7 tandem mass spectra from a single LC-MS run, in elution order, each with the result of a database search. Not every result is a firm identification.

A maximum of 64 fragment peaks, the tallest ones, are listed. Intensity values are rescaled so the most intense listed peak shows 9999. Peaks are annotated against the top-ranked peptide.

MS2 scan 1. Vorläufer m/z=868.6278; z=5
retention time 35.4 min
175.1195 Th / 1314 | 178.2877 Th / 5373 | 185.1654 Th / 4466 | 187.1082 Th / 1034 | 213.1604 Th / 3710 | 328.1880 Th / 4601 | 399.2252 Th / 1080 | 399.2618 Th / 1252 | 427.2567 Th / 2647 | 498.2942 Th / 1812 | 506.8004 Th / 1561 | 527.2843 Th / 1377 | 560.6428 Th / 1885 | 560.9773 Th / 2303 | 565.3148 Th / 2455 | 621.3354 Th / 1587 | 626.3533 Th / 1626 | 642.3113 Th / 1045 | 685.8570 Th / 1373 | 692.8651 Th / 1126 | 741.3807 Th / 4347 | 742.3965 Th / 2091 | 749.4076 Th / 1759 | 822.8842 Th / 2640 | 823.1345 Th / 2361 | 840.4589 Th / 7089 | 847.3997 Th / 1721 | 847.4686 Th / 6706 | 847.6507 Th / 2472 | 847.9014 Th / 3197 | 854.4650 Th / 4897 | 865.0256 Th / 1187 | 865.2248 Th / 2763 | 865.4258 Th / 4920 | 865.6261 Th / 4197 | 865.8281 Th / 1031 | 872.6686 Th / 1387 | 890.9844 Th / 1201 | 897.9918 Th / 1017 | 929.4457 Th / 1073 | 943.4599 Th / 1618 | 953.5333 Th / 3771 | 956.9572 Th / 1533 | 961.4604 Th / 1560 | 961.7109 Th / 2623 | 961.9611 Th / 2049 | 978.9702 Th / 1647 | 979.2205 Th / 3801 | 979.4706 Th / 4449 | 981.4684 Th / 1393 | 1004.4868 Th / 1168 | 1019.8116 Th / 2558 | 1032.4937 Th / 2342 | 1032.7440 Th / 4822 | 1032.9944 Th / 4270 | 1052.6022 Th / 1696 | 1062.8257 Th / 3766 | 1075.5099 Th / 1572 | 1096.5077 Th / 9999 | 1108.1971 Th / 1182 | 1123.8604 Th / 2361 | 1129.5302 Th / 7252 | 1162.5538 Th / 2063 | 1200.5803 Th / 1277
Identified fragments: y1 (175.1195), y8 2+ (506.8004), y11 2+ (621.3354), y12 2+ (685.8570), y13 2+ (742.3965), y15 2+ (840.4589), y15 3+ (560.6428), y16 2+ (890.9844), y28 3+ (1062.8257), y29 3+ (1096.5077), y30 3+ (1129.5302), y31 3+ (1162.5538), b2 (213.1604), b3 (328.1880), b4 (427.2567), b5 (498.2942), b6 (626.3533), b7 (741.3807), b8 (854.4650), b9 (953.5333), b10 (1052.6022), a2 (185.1654), a4 (399.2618), p-H2O 5+ (865.0256), p-NH3 5+ (865.2248), int. VIEG (399.2252), y15 3+ 13C (560.9773), p-NH3 5+ 13C (865.4258), p-NH3 5+ 13C2 (865.6261), p-NH3 5+ 13C3 (865.8281)
First choice: LVDVAQDLVVTE[Methyl]DDC[Carbamidomethyl]GTHEGIMM[Oxidation]TPVIEGGDVKEPLRDR, very low, 25%; or LVDVAQDLVVTEDDC[Carbamidomethyl]GTHE[Methyl]GIMM[Oxidation]TPVIEGGDVKEPLRDR, very low, 25%; or LVDVAQDLVVTEDD[Methyl]C[Carbamidomethyl]GTHEGIMM[Oxidation]TPVIEGGDVKEPLRDR, very low, 10%; or LVDVAQDLVVTED[Methyl]DC[Carbamidomethyl]GTHEGIMM[Oxidation]TPVIEGGDVKEPLRDR, very low, 10%; or anything else, very low, 30%
Too few site-determining ions to place the modification firmly.

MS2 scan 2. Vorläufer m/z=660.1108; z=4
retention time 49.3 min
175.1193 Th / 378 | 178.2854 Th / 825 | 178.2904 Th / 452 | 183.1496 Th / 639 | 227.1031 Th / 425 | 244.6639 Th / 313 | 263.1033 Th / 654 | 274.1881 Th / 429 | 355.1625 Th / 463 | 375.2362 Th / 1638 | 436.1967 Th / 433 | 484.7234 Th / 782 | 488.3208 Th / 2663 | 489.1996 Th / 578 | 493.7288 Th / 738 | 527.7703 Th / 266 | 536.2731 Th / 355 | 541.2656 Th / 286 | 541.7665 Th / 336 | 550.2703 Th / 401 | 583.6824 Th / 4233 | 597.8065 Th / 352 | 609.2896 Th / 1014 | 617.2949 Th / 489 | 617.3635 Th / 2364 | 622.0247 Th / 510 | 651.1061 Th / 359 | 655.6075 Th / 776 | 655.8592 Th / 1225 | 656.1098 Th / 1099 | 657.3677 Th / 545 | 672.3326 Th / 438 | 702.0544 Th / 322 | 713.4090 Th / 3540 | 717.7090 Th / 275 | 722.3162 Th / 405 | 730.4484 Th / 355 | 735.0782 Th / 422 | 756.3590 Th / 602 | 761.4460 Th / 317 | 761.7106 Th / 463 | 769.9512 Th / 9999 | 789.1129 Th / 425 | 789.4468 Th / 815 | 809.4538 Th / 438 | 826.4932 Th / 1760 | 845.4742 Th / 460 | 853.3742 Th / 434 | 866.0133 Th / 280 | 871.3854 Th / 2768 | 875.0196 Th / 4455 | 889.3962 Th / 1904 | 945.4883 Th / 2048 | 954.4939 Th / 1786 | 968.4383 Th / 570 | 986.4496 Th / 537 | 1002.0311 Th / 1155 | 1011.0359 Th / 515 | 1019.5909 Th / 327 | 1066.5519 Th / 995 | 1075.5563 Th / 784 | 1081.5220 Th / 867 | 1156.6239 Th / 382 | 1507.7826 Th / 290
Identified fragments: y1 (175.1193), y2 (274.1881), y3 (375.2362), y4 (488.3208), y4 2+ (244.6639), y5 (617.3635), y6 (730.4484), y7 (845.4742), y10 (1156.6239), y12 2+ (713.4090), y13 2+ (769.9512), y14 2+ (826.4932), y15 2+ (875.0196), y15 3+ (583.6824), y16 3+ (622.0247), y20 3+ (789.1129), b7 (889.3962), b8 (986.4496), b8 2+ (493.7288), b9 2+ (550.2703), b16 2+ (954.4939), b17 2+ (1011.0359), b18 2+ (1075.5563), y15-H2O 2+ (866.0133), b5-H2O (609.2896), b6-H2O (756.3590), b7-H2O (871.3854), b7-H2O 2+ (436.1967), b8-H2O (968.4383), b8-H2O 2+ (484.7234), b9-H2O (1081.5220), b9-H2O 2+ (541.2656), b10-H2O 2+ (597.8065), b16-H2O 2+ (945.4883), b17-H2O 2+ (1002.0311), b18-H2O 2+ (1066.5519), p-H2O 4+ (655.6075), p-NH3 4+ (655.8592), int. PE (227.1031), int. FD (263.1033), int. PEFD (489.1996), b9-H2O 2+ 13C (541.7665), p-NH3 4+ 13C (656.1098), y20 3+ 13C (789.4468)
First choice: E[Methyl]EKPEFDPILLRPVDDLELTVR, very low, 25%; or EE[Methyl]KPEFDPILLRPVDDLELTVR, very low, 25%; or EEKPE[Methyl]FDPILLRPVDDLELTVR, very low, 25%; or EEK[Methyl]PEFDPILLRPVDDLELTVR, very low, 5%
Too few site-determining ions to place the modification firmly.

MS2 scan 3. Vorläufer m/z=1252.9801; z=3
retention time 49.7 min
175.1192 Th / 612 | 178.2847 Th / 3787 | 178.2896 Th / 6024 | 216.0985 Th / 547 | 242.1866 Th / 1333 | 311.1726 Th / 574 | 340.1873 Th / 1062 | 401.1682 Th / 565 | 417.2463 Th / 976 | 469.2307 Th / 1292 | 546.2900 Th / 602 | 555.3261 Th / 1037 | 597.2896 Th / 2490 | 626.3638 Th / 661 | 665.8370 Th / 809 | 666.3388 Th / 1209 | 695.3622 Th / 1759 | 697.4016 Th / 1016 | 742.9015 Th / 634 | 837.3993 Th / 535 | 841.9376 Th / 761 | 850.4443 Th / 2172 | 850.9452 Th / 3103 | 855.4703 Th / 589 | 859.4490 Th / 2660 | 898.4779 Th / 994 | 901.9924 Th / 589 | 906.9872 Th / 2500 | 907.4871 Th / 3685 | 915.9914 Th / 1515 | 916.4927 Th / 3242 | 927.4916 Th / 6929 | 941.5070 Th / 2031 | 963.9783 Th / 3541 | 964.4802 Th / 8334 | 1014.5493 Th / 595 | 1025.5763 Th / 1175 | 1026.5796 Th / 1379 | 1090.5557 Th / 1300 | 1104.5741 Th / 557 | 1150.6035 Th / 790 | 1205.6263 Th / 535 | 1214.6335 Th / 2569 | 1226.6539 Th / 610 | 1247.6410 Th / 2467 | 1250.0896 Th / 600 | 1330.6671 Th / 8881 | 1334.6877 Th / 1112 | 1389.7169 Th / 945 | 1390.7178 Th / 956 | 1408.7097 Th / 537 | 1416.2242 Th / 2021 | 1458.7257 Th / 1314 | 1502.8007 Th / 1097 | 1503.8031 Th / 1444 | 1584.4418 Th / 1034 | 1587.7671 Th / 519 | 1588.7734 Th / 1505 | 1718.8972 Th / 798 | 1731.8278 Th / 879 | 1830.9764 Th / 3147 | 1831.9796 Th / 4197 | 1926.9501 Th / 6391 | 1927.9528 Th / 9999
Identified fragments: y1 (175.1192), y3 (417.2463), y4 (546.2900), y8 (927.4916), y9 (1090.5557), y11 (1330.6671), y11 2+ (665.8370), y12 (1458.7257), y13 (1587.7671), y16 (1926.9501), y16 2+ (963.9783), b6 (555.3261), b7 (626.3638), b8 (697.4016), b10 (855.4703), b12 (1025.5763), b14 (1226.6539), b15 (1389.7169), b15 2+ (695.3622), b16 (1502.8007), b18 2+ (859.4490), b19 (1830.9764), b19 2+ (915.9914), b16-H2O 2+ (742.9015), b18-H2O 2+ (850.4443), b19-H2O 2+ (906.9872), b24-NH3 2+ (1205.6263), int. NT (216.0985), int. PVE[Methyl] (340.1873), int. E[Methyl]EQ (401.1682), int. PVE[Methyl]E (469.2307), int. PVE[Methyl]EQ (597.2896), y11 2+ 13C (666.3388), b18-H2O 2+ 13C (850.9452), b19-H2O 2+ 13C (907.4871), b19 2+ 13C (916.4927), b12 13C (1026.5796), b15 13C (1390.7178), b16 13C (1503.8031), b19 13C (1831.9796), y16 13C (1927.9528)
First choice: KGGVNVAAGTGISNYINTIPVE[Methyl]EQPE[Methyl]YPGNLELER, moderate, 80%; or KGGVNVAAGTGISNYINTIPVEE[Methyl]QPE[Methyl]YPGNLELER, very low, 5%; or anything else, very low, 15%
Too few site-determining ions to place the modification firmly.

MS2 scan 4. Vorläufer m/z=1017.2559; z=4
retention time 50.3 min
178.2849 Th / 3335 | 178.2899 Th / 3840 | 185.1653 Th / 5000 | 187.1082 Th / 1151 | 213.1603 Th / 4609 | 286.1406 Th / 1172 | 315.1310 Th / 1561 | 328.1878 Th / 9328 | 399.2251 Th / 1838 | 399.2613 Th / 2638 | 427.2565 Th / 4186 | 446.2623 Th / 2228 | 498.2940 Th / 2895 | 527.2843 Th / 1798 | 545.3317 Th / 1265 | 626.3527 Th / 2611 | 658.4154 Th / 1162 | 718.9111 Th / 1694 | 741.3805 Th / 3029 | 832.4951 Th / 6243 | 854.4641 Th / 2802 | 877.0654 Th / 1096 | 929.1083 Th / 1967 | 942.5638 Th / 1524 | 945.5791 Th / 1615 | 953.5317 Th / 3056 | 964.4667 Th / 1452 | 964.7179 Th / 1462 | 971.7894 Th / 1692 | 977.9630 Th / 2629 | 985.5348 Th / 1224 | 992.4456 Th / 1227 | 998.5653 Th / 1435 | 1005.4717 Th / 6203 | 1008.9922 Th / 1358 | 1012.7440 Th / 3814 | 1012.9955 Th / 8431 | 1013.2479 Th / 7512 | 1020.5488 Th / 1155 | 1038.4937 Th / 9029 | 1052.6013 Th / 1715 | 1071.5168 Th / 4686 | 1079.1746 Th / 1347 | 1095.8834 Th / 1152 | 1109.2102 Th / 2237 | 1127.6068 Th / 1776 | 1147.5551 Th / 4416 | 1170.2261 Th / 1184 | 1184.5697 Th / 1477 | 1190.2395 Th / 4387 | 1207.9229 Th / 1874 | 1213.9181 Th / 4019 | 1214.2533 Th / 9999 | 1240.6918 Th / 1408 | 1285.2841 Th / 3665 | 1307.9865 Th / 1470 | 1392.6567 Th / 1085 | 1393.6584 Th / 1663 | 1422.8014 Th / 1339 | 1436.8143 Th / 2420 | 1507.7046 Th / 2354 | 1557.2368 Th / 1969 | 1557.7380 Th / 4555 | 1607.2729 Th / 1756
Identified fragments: y9 (998.5653), y10 (1127.6068), y11 (1240.6918), y13 (1436.8143), y13 2+ (718.9111), y18 2+ (985.5348), y25 2+ (1392.6567), y26 3+ (971.7894), y27 2+ (1507.7046), y27 3+ (1005.4717), y28 2+ (1557.2368), y28 3+ (1038.4937), y29 3+ (1071.5168), y30 3+ (1109.2102), y31 3+ (1147.5551), y32 3+ (1190.2395), y33 3+ (1213.9181), y35 3+ (1285.2841), b2 (213.1603), b3 (328.1878), b4 (427.2565), b5 (498.2940), b6 (626.3527), b7 (741.3805), b8 (854.4641), b9 (953.5317), b10 (1052.6013), a2 (185.1653), a4 (399.2613), p-H2O 4+ (1012.7440), p-NH3 4+ (1012.9955), int. DVA (286.1406), int. AQD (315.1310), int. VIEG (399.2251), p-NH3 4+ 13C (1013.2479), y33 3+ 13C (1214.2533), y28 2+ 13C (1557.7380)
First choice: LVDVAQDLVVTEDDC[Carbamidomethyl]GTHEGIMMTPVIEGGD[Methyl]VKE[Methyl]PLR, very low, 20%; or LVDVAQDLVVTEDDC[Carbamidomethyl]GTHEGIMMTPVIEGGDVK[Methyl]E[Methyl]PLR, very low, 10%; or anything else, moderate, 70%
Too few site-determining ions to place the modification firmly.

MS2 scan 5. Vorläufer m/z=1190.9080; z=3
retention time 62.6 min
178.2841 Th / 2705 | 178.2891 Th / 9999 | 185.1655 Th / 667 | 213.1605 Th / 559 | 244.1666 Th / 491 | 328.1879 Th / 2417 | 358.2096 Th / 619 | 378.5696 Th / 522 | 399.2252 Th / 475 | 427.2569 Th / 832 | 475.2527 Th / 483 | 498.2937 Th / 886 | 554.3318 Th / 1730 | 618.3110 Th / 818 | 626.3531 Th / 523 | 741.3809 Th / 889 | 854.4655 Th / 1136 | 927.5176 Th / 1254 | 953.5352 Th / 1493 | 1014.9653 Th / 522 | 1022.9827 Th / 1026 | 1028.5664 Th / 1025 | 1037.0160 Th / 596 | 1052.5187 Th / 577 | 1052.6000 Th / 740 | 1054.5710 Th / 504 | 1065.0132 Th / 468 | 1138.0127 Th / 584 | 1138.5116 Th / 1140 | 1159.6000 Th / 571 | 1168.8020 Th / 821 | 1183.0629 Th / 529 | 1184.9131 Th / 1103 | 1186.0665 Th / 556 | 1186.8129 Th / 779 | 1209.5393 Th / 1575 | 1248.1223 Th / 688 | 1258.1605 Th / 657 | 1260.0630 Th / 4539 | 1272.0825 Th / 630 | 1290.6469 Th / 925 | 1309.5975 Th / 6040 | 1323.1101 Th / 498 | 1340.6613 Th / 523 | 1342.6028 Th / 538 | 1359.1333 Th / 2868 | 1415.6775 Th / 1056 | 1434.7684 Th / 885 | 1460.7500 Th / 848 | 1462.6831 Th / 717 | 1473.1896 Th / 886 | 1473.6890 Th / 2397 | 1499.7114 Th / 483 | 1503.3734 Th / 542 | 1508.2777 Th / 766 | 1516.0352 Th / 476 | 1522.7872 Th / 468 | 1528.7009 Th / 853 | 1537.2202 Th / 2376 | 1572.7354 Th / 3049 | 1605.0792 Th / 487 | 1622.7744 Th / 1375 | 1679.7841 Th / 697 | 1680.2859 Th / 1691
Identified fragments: y5 (475.2527), y6 (618.3110), y9 (927.5176), y10 (1028.5664), y11 (1159.6000), y12 (1290.6469), y14 (1460.7500), y19 2+ (1022.9827), y21 2+ (1138.0127), y22 2+ (1209.5393), y23 2+ (1260.0630), y24 2+ (1309.5975), y25 2+ (1359.1333), y26 2+ (1415.6775), y27 2+ (1473.1896), y28 2+ (1537.2202), y29 2+ (1572.7354), y31 2+ (1679.7841), b2 (213.1605), b3 (328.1879), b4 (427.2569), b5 (498.2937), b6 (626.3531), b7 (741.3809), b8 (854.4655), b9 (953.5352), b10 (1052.6000), b23 2+ (1272.0825), y28-NH3 2+ (1528.7009), a2 (185.1655), p-H2O 3+ (1184.9131), y21 2+ 13C (1138.5116), y27 2+ 13C (1473.6890), y31 2+ 13C (1680.2859)
First choice: LVDVAQDLVVTE[Methyl]DDC[Carbamidomethyl]GTHEGIMMTPVIE[Methyl]GGDVK, moderate, 75%; or anything else, very low, 25%

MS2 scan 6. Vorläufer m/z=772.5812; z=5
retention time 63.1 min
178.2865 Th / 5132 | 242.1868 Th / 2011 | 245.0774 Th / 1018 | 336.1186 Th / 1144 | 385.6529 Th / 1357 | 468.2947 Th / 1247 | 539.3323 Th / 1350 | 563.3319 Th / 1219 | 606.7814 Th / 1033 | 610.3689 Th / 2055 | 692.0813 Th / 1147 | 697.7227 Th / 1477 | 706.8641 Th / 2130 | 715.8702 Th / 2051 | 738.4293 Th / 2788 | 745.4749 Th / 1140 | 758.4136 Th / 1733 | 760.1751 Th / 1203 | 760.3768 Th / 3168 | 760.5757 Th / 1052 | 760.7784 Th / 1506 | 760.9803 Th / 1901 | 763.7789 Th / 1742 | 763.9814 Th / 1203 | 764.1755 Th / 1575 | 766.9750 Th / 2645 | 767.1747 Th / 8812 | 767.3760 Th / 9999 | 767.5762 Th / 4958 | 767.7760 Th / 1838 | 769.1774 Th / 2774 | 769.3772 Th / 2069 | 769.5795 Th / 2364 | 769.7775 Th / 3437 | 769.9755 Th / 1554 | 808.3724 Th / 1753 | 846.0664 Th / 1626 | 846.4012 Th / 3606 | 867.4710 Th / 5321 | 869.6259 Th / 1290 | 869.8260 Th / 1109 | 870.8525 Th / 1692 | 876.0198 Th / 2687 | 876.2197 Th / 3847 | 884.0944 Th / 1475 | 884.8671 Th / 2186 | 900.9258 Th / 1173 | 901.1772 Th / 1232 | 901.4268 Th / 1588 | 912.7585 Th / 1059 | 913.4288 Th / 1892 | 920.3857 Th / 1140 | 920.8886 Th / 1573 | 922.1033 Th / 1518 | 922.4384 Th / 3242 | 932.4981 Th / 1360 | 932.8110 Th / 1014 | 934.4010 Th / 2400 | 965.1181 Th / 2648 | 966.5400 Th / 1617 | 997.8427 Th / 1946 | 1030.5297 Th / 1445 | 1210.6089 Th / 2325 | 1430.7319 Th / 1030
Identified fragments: y4 (468.2947), y5 (539.3323), y6 (610.3689), y7 (738.4293), y8 (867.4710), y9 (966.5400), y11 (1210.6089), y17 2+ (932.4981), y19 3+ (697.7227), y24 3+ (932.8110), y27 3+ (1030.5297), b6 2+ (336.1186), b7 2+ (385.6529), b15 2+ (884.8671), b16 2+ (934.4010), b21 3+ (808.3724), b22 3+ (846.0664), b24 3+ (922.1033), b25 3+ (965.1181), y2-H2O (242.1868), p-NH3 5+ (769.1774), p-NH3 5+ 13C (769.3772), p-NH3 5+ 13C2 (769.5795), p-NH3 5+ 13C3 (769.7775), b22 3+ 13C (846.4012), b24 3+ 13C (922.4384)
First choice: MS[Dehydrated]M[Oxidation]GHEVVGHWFNEEVKENLALLDEVEQAAHALK, very low, 15%; or M[Oxidation]S[Dehydrated]MGHEVVGHWFNEEVKENLALLDEVEQAAHALK, very low, 10%; or M[Oxidation]SMGHE[Dehydrated]VVGHWFNEEVKENLALLDEVEQAAHALK, very low, 10%; or anything else, moderate, 65%
Too few site-determining ions to place the modification firmly.

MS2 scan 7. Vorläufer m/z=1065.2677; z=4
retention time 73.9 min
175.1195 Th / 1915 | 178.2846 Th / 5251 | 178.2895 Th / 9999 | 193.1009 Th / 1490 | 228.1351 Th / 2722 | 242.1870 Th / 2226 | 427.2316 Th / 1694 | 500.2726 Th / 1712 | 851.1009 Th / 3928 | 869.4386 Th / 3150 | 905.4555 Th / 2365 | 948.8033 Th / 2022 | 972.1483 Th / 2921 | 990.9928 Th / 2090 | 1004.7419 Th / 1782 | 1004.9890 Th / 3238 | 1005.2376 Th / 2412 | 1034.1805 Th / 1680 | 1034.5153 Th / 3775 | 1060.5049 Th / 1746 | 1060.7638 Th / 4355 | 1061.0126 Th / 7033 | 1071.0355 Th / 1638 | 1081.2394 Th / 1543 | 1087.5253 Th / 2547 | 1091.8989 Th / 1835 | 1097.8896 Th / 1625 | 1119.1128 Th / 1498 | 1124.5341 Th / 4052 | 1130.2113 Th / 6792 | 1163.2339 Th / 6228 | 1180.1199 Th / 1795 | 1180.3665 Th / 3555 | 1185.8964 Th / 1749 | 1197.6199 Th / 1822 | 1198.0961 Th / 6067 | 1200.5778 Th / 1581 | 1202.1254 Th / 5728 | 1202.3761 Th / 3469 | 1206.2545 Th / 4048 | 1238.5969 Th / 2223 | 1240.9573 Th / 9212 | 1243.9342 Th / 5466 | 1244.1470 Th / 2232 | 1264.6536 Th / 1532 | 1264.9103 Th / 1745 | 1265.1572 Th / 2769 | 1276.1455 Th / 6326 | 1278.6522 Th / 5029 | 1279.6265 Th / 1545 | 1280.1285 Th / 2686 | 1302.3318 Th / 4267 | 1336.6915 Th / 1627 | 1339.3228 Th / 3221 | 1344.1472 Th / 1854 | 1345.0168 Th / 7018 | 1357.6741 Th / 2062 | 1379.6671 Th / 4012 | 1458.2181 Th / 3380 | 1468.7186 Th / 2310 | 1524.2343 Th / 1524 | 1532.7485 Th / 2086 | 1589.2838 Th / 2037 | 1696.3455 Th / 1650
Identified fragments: no ion series assigned
First choice: unassigned

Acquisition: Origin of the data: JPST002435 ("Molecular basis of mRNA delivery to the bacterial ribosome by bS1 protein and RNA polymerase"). The material is from Escherichia coli. The study examines how the 30S ribosomal subunit is recruited to mRNAs by ribosomal protein bS1 and RNA polymerase, combining cryo-EM, single-molecule fluorescence and whole-cell cross-linking mass spectrometry. These runs are peptide size-exclusion fractions of one cross-linked E. coli sample enriched by RNA polymerase (RpoB) pull-down, each injected once or twice. Conditions of this sample: fraction: peptide SEC fraction 5. The protease here was trypsin. Instrument and fragmentation method: Orbitrap Fusion Lumos, HCD.